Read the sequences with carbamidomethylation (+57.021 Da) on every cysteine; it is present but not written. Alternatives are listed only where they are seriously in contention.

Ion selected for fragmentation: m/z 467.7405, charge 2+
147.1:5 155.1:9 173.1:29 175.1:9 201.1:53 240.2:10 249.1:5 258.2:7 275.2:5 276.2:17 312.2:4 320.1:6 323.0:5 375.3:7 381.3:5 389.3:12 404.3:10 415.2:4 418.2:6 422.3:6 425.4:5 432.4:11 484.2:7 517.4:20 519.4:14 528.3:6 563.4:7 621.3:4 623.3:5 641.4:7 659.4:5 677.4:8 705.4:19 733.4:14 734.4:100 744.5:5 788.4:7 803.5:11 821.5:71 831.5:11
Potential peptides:
- ISGCGAIEK - very high, 99%
Monoisotopic mass: 933.4590 Da; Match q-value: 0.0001; Observed mass: 933.466 Da; Order not shown by the fragments: G5-A6
Fragment assignments:
147.1	y1
276.2	y2
389.3	y3
517.4	y5
677.4	y6
734.4	y7
821.5	y8
201.1	b2
418.2	b4
788.4	b8
803.5	y8-18
240.2	b3-18
528.3	b6-18
641.4	b7-18
173.1	a2

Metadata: The sample comes from Leishmania donovani. Proteins were proteolysed with trypsin. MS used: LTQ Orbitrap Velos. The fragment scans are low resolution (about ±0.5 m/z).